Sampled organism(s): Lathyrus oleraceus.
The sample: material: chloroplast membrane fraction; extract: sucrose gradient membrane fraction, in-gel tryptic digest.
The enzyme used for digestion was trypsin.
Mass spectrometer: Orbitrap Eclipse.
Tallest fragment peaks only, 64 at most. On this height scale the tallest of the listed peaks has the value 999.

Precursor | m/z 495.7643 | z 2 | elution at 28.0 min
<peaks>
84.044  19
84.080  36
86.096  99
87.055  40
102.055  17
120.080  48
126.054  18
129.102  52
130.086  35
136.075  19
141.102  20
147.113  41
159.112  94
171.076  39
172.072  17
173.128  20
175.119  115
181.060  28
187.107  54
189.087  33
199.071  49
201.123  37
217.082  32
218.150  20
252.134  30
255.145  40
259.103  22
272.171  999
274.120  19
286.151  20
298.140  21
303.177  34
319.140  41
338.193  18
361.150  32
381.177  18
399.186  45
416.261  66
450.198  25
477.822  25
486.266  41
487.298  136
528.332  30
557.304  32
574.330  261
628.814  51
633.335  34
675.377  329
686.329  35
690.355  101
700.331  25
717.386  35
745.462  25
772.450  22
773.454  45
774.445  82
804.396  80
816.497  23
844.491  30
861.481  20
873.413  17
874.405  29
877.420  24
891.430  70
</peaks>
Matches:
1. ESVTSALQR - 0.99
Modifications: none
Error: -0.1 ppm
Explained intensity: 36%
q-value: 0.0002
From protein: Protein LOW PSII ACCUMULATION 1 (KIW84_030999, A0A9D5B016)
Location: 302-310
Taxon: Pisum sativum
Neutral mass: 989.514 Da
Interpreted peaks: {"Imm-E-H2O": 84.04, "Imm-L/I": 86.10, "a1": 102.06, "y1": 175.12, "a2": 189.09, "b2-H2O": 199.07, "b2": 217.08, "y2-NH3": 286.15, "b3-H2O": 298.14, "y2": 303.18, "y6 2+": 338.19, "b4-H2O": 399.19, "y3": 416.26, "y4": 487.30, "y5-NH3": 557.30, "y5": 574.33, "y6": 675.38, "y7": 774.45, "y8": 861.48}